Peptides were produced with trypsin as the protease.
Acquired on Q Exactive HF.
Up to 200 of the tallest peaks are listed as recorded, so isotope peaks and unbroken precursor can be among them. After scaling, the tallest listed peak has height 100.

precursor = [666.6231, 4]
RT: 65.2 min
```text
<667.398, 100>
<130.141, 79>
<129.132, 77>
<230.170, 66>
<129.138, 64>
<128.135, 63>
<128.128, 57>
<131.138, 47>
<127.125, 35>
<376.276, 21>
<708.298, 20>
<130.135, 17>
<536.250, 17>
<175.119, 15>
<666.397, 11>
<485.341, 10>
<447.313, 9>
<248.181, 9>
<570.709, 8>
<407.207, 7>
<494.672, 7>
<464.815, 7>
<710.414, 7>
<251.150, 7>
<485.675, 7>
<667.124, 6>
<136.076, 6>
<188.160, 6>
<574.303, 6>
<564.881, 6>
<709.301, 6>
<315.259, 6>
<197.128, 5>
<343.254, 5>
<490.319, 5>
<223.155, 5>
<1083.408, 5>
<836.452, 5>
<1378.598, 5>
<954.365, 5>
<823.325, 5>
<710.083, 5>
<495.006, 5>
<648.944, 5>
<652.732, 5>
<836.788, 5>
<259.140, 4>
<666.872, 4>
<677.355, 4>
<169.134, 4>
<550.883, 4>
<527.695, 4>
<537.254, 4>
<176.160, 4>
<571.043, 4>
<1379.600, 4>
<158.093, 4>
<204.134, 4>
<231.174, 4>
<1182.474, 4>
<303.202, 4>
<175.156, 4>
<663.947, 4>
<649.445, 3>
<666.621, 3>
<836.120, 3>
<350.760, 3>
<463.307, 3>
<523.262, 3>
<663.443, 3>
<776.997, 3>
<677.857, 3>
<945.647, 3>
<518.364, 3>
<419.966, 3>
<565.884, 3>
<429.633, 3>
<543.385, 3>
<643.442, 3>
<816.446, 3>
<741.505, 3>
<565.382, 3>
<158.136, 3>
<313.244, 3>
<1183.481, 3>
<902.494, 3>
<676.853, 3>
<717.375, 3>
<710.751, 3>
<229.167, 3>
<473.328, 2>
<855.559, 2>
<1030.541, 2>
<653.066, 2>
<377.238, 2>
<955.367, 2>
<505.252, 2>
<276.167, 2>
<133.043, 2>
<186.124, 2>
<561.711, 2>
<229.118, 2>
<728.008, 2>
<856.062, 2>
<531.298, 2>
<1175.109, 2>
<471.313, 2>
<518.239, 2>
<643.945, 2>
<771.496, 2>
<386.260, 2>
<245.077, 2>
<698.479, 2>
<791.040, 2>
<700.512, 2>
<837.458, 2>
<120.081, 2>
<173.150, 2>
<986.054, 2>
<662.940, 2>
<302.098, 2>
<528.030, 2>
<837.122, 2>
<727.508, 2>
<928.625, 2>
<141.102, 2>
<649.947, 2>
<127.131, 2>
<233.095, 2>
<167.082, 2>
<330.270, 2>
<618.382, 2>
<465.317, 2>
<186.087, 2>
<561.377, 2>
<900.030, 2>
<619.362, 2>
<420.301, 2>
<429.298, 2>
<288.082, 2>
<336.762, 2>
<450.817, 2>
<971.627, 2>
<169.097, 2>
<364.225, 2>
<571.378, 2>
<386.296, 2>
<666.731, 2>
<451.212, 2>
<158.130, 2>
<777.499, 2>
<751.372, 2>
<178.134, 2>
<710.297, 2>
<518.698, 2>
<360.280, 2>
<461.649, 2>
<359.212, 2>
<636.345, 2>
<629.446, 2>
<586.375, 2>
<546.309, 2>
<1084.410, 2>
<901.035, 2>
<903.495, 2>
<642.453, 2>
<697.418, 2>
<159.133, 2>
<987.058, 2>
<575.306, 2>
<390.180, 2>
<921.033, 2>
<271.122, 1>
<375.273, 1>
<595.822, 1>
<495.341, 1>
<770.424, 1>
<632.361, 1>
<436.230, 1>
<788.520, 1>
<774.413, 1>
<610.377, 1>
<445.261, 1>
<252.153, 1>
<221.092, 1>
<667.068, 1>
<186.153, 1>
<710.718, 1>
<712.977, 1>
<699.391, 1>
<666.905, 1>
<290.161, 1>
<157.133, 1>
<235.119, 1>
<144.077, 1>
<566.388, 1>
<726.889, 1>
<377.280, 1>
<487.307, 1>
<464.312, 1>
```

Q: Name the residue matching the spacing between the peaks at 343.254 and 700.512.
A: It works out to 357.258, which fits lysine (K) with a TMT 6/10/11-plex tag (residue mass 357.258).

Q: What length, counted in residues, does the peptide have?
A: The peptide is 17 residues long.

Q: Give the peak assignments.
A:
127.125 reporter
127.131 reporter
128.128 reporter
128.135 reporter
129.132 reporter
129.138 reporter
130.135 reporter
130.141 reporter
131.138 reporter
158.093 y1-NH3
175.119 y1
230.170 tag ion
231.174 tag ion iso1
259.140 y2-NH3
276.167 y2
288.082 int DGD
302.098 int GDE
315.259 a1
343.254 b1
350.760 b2++
390.180 y3-NH3
407.207 y3
429.298 b5+++
429.633 b5+++ iso1
461.649 b6+++
464.815 b4++
465.317 b4++ iso1
494.672 b7+++
495.006 b7+++ iso1
495.341 b7+++ iso2
518.239 y4-H2O
527.695 b8+++
528.030 b8+++ iso1
536.250 y4
537.254 y4 iso1
570.709 b9+++
571.043 b9+++ iso1
571.378 b9+++ iso2
586.375 int K(+229.16)VE
643.442 b5++
643.945 b5++ iso1
652.732 b11+++
653.066 b11+++ iso1
666.621 parent++++
666.872 parent++++ iso1
667.124 parent++++ iso2
700.512 b2
708.298 y6
709.301 y6 iso1
710.083 b13+++
710.414 b13+++ iso1
710.751 b13+++ iso2
741.505 b7++
774.413 y16+++
791.040 b8++
823.325 y7
855.559 b9++
856.062 b9++ iso1
928.625 b4
954.365 y8
955.367 y8 iso1
1083.408 y9
1084.410 y9 iso1
1182.474 y10
1183.481 y10 iso1
1378.598 y12
1379.600 y12 iso1

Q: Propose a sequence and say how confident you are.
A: (+229.16)-IK(+229.16)VEK(+229.16)PVVEMDGDEMTR - 99%

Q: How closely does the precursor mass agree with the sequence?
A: Calculated m/z: 666.6233; error: -0.4 ppm.